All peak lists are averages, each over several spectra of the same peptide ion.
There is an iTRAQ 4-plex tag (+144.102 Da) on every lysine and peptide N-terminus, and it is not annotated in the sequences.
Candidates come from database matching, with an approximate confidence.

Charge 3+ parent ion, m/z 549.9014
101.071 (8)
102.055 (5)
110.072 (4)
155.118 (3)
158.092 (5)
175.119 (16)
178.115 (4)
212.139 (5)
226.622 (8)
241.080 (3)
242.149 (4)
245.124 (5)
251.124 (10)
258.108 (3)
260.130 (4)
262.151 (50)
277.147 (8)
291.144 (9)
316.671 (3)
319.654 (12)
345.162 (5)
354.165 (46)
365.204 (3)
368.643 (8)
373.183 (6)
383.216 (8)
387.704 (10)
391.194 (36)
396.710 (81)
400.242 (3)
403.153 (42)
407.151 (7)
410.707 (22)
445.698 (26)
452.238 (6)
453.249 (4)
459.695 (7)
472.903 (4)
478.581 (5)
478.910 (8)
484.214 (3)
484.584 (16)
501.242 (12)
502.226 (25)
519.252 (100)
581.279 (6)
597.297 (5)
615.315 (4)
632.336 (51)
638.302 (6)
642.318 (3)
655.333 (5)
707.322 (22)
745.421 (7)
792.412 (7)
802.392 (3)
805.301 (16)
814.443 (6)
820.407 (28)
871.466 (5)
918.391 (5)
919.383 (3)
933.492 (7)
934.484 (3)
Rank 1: THS(+79.97)EGS(+79.97)LLQESR
Probability: 75%
Also possible: T(+79.97)HSEGS(+79.97)LLQESR 20%
From protein: Regulator of G-protein signaling 3 (Rgs3, Q9DC04) | Residues: 710-721 | Organism: Mus musculus
Explained peaks for the first candidate:
101.071 (8) <imm. Q>
102.055 (5) <imm. E>
110.072 (4) <imm. H>
155.118 (3) <?>
158.092 (5) <y1-NH3>
175.119 (16) <y1>
178.115 (4) <?>
212.139 (5) <?>
226.622 (8) <b3-H3PO4++>
241.080 (3) <?>
242.149 (4) <internal LQ>
245.124 (5) <y2-NH3>
251.124 (10) <y4-H2O++>
258.108 (3) <internal QE>
260.130 (4) <y4++>
262.151 (50) <y2>
277.147 (8) <?>
291.144 (9) <b4-H3PO4++>
316.671 (3) <y5++>
319.654 (12) <b5-H3PO4++>
345.162 (5) <?>
354.165 (46) <?>
365.204 (3) <b2-H2O>
368.643 (8) <b5++>
373.183 (6) <y3-H2O>
383.216 (8) <b2>
387.704 (10) <?>
391.194 (36) <y3>
396.710 (81) <?>
400.242 (3) <?>
403.153 (42) <b6-H3PO4++>
407.151 (7) <?>
410.707 (22) <?>
445.698 (26) <?>
452.238 (6) <b3-H3PO4>
453.249 (4) <b3-H3PO4 13C>
459.695 (7) <b7-H3PO4++>
472.903 (4) <?>
478.581 (5) <?>
478.910 (8) <?>
484.214 (3) <?>
484.584 (16) <?>
501.242 (12) <y4-H2O>
502.226 (25) <y4-NH3>
519.252 (100) <y4>
581.279 (6) <b4-H3PO4>
597.297 (5) <?>
615.315 (4) <y5-NH3>
632.336 (51) <y5>
638.302 (6) <b5-H3PO4>
642.318 (3) <?>
655.333 (5) <?>
707.322 (22) <?>
745.421 (7) <y6>
792.412 (7) <?>
802.392 (3) <?>
805.301 (16) <b6-H3PO4>
814.443 (6) <y7-H3PO4>
820.407 (28) <?>
871.466 (5) <y8-H3PO4>
918.391 (5) <b7-H3PO4>
919.383 (3) <b7-H3PO4 13C>
933.492 (7) <?>
934.484 (3) <?>

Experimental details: Organism: Mus musculus. Which fragmentation method? HCD.